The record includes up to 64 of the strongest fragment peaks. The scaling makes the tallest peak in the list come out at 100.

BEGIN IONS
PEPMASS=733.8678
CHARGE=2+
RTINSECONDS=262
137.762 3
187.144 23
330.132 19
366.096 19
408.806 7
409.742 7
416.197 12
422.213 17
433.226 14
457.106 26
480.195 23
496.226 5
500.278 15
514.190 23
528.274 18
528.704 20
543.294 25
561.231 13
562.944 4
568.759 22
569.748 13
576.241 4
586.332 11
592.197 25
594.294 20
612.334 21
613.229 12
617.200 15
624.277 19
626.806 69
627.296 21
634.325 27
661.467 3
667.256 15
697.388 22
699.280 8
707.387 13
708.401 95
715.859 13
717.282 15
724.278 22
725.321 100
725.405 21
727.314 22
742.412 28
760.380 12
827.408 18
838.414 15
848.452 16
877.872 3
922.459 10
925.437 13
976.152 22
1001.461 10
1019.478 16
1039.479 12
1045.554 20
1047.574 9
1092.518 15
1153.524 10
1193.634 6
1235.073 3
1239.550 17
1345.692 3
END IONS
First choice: TIVNNSITQSM[Oxidation]SR
Confidence: 0.99
Modified residues: oxidation on M11 | Elemental formula: C58H103N19O23S | Calculated monoisotopic mass: 1465.7195 Da | Observed mass: 1465.721 Da | Stretches of unproven order: T1-I2, S10-R13
Peak labels:
a2	187.144
y4	496.226
y10-NH3(2+)	568.759
y5	624.277
y11(2+)	626.806
y6	725.321
b7	742.412
y7	838.414
y8	925.437
y9	1039.479
y10	1153.524

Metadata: organism=Acetivibrio thermocellus DSM 2360. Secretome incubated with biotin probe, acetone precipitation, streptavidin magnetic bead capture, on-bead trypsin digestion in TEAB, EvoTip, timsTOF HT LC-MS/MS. The sample: strain: DSM 2360; material: secretome; medium: MTC medium with cellobiose. Enzyme used for proteolysis: trypsin. The instrument in this experiment was timsTOF HT.